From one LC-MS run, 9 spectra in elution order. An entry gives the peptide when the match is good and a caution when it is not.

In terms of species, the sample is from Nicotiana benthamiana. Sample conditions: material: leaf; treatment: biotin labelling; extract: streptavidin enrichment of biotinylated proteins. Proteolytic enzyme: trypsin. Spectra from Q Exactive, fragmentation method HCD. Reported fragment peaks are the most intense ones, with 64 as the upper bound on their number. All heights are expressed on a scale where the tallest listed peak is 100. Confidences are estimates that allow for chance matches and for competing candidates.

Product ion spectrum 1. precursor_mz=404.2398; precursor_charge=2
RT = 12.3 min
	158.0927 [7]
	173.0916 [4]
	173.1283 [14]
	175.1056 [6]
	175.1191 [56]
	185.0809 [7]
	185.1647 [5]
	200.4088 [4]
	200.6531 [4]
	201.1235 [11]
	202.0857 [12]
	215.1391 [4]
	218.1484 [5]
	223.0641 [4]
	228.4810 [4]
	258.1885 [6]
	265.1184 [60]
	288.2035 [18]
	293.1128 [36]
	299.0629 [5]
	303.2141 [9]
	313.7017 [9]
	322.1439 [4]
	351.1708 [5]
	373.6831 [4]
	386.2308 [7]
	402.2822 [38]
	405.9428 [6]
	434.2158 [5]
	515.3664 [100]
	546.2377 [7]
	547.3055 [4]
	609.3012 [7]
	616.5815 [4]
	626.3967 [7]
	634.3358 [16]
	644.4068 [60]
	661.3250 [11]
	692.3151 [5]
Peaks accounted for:
| m/z | ion |
|---|---|
| 265.1184 | b2 |
| 644.4068 | y6 |
| 175.1191 | y1 |
| 288.2035 | y2 |
| 313.7017 | y6-H2O++ |
| 158.0927 | y1-NH3 |
| 626.3967 | y6-H2O |
Putative peptide: YTALAIR, 0.45; else anything else, 0.55

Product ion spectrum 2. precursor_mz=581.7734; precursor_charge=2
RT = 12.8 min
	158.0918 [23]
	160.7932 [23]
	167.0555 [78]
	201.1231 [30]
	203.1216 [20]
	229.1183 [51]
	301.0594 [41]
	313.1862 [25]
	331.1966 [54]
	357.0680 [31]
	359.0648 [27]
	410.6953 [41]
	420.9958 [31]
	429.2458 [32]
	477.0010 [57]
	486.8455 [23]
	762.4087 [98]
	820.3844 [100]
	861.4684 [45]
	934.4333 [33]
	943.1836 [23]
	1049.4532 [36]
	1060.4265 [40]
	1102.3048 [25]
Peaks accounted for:
| m/z | ion |
|---|---|
| 820.3844 | y7 |
| 331.1966 | y3 |
| 229.1183 | b2 |
| 410.6953 | y7++ |
| 1049.4532 | y9 |
| 934.4333 | y8 |
| 201.1231 | a2 |
| 313.1862 | y3-H2O |
Putative peptide: LDNPDNYPSK, 0.85; else anything else, 0.15
Modifications: none; Molecular formula: C50H75N13O19; Calculated monoisotopic mass: 1161.5302 Da

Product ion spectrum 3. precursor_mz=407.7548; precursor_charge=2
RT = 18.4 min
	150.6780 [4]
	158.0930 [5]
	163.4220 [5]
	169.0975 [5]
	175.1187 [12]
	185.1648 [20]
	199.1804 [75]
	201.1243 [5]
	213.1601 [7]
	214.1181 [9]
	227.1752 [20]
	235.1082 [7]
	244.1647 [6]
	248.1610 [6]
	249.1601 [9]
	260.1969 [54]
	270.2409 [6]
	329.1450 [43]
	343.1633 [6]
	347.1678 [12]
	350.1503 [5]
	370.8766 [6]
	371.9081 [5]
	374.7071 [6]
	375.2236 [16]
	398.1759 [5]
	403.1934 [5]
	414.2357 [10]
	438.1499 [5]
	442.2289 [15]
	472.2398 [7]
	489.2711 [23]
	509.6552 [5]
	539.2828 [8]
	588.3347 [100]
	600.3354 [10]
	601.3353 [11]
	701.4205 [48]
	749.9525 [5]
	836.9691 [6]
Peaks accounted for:
| m/z | ion |
|---|---|
| 588.3347 | y5 |
| 199.1804 | a2 |
| 260.1969 | y2 |
| 701.4205 | y6 |
| 329.1450 | int VND |
| 489.2711 | y4 |
| 185.1648 | int IV-CO |
| 227.1752 | b2 |
| 375.2236 | y3 |
| 442.2289 | int IVND |
| 214.1181 | int VN |
| 472.2398 | y4-NH3 |
| 213.1601 | int IV |
| 343.1633 | int NDL |
Putative peptide: IIVNDLK, 0.90
Modifications: none; Molecular formula: C37H67N9O11; Calculated monoisotopic mass: 813.4960 Da

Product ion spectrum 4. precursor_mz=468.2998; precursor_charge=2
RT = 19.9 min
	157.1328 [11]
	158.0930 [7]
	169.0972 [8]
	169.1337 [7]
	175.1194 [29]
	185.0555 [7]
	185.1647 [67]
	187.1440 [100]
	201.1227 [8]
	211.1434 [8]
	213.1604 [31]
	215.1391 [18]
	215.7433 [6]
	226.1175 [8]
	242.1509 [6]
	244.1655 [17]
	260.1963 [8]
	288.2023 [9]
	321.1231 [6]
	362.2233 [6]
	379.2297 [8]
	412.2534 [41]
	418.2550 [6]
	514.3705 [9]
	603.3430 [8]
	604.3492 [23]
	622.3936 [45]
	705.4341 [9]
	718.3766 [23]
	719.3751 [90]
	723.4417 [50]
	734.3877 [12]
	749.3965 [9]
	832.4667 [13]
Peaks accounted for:
| m/z | ion |
|---|---|
| 185.1647 | a2 |
| 723.4417 | y7 |
| 622.3936 | y6 |
| 412.2534 | y4 |
| 213.1604 | b2 |
| 244.1655 | y2 |
| 705.4341 | y7-H2O |
| 362.2233 | y7++ |
Putative peptide: VITPLPAPK, 0.80; else anything else, 0.20

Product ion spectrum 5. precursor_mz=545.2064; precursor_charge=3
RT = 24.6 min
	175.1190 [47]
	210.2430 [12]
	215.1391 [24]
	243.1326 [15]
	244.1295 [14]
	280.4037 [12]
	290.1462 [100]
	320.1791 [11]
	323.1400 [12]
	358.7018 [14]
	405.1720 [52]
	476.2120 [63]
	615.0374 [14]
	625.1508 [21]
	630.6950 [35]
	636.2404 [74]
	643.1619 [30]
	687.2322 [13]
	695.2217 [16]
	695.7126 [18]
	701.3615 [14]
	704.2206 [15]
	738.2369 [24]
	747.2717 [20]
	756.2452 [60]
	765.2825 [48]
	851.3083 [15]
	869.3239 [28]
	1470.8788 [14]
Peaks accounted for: none made
Putative peptide: no peptide assigned

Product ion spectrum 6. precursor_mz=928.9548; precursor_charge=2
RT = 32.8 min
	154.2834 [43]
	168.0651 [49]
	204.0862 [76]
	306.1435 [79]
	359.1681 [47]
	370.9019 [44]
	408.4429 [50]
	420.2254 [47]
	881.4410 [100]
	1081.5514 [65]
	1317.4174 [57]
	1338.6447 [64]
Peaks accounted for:
| m/z | ion |
|---|---|
| 881.4410 | y9 |
| 306.1435 | b3 |
| 1081.5514 | y11 |
| 1338.6447 | y13 |
| 359.1681 | b4-H2O |
Putative peptide: SAFAAAEQTVSTAGSAIM[Oxidation]K, 0.60; else anything else, 0.40

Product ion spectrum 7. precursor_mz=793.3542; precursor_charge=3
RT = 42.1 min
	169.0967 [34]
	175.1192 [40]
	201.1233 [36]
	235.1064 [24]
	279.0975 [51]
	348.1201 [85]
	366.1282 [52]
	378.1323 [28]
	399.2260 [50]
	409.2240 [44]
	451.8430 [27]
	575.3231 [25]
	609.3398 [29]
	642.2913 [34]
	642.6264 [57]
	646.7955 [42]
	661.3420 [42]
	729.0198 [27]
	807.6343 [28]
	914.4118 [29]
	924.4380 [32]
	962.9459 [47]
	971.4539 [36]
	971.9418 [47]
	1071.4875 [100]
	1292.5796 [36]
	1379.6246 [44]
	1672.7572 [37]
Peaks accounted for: none made
Putative peptide: no peptide assigned

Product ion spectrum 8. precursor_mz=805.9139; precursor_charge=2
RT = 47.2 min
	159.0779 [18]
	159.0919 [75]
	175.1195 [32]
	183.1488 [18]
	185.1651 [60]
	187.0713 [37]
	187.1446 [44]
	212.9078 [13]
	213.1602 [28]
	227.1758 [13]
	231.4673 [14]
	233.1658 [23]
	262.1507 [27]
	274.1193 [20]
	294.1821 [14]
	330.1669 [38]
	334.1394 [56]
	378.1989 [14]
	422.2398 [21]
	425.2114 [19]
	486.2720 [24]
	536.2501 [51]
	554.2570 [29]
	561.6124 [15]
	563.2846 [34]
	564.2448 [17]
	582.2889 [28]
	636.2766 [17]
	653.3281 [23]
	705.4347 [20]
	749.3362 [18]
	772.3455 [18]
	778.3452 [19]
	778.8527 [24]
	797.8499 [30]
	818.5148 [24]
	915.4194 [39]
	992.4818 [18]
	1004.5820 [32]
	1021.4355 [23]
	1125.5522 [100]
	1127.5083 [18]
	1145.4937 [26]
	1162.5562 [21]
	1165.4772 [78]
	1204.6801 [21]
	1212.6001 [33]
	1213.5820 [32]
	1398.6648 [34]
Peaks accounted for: none made
Putative peptide: not identified

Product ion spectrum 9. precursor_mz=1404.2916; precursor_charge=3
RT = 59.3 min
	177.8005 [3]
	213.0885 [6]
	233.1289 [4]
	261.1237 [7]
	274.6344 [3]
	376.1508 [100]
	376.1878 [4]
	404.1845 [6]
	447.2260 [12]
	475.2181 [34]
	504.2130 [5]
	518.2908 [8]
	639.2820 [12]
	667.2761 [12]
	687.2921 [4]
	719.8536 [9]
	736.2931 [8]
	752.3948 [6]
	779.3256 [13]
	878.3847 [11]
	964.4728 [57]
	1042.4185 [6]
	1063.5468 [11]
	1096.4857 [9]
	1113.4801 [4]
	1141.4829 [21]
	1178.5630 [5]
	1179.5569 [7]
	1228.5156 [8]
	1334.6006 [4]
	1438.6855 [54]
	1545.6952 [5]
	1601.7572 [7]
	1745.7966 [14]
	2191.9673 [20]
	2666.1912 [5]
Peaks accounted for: none made
Putative peptide: no confident match